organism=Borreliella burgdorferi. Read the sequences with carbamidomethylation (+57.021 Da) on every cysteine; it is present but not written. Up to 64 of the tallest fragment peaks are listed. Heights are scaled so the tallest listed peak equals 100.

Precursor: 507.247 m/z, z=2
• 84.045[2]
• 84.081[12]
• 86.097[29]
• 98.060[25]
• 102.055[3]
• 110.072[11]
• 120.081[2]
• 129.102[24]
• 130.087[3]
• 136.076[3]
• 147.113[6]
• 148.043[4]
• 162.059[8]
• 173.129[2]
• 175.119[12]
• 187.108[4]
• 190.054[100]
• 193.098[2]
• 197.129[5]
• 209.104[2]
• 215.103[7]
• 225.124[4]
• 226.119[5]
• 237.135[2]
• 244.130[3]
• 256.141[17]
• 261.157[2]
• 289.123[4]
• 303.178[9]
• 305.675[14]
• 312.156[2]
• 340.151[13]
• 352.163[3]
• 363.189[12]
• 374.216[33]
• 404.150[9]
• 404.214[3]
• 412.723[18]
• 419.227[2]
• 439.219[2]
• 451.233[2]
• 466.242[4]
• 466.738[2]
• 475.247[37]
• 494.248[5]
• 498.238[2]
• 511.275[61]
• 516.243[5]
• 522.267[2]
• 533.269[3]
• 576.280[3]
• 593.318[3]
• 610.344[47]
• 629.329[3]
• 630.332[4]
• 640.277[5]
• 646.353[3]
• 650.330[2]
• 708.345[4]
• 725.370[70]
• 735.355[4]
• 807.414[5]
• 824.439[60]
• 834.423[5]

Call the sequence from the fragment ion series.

Precursor m/z 507.247 at 2+ works out to 1012.479 Da neutral mass.

y ladder, starting at 19.018 for water plus a proton, read from the C-terminus:
y1 175.119: +156.101 = R
y2 303.178: +128.059 = Q
y3 374.216: +71.038 = A
y4 511.275: +137.059 = H
y5 610.344: +99.069 = V
y6 725.370: +115.026 = D
y7 824.439: +99.069 = V
Intact peptide (MH+) less the final y ion: 189.05 = M(+15.99) with the terminal +42.01

b ladder from the N-terminus, baseline proton = 1.007:
b1 190.054: +189.047 = M(+15.99) with the terminal +42.01
b2 289.123: +99.069 = V
b3 404.150: +115.027 = D
b5 640.277: +236.127 = a gap (could be H + V, in either order)
From: last b ion; to: whole peptide (MH+ - H2O); difference: 355.20 = a stretch that the mass alone does not identify

[+42.0106]-M[+15.9949]VDVHAQR is the matched peptide, and its calculated mass is 1012.476 Da.

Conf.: 0.99
Peak assignments:
- Q-NH3 immonium, 84.045
- H immonium, 110.072
- a1, 162.059
- y1, 175.119
- internal VD-CO, 187.108
- b1, 190.054
- internal HA, 209.104
- internal VD, 215.103
- b2-CH4SO, 225.124
- internal VH, 237.135
- y4++, 256.141
- b2, 289.123
- y2, 303.178
- y5++, 305.675
- b3-CH4SO, 340.151
- internal DVH, 352.163
- y6++, 363.189
- y3, 374.216
- b3, 404.150
- y7-NH3++, 404.214
- y7++, 412.723
- b4-CH4SO, 439.219
- internal VDVH, 451.233
- parent-CH4SO++, 475.247
- y4-NH3, 494.248
- parent-H2O++, 498.238
- y4, 511.275
- b5-CH4SO, 576.280
- y5-NH3, 593.318
- y5, 610.344
- b5, 640.277
- y6-NH3, 708.345
- y6, 725.370
- y7-NH3, 807.414
- y7, 824.439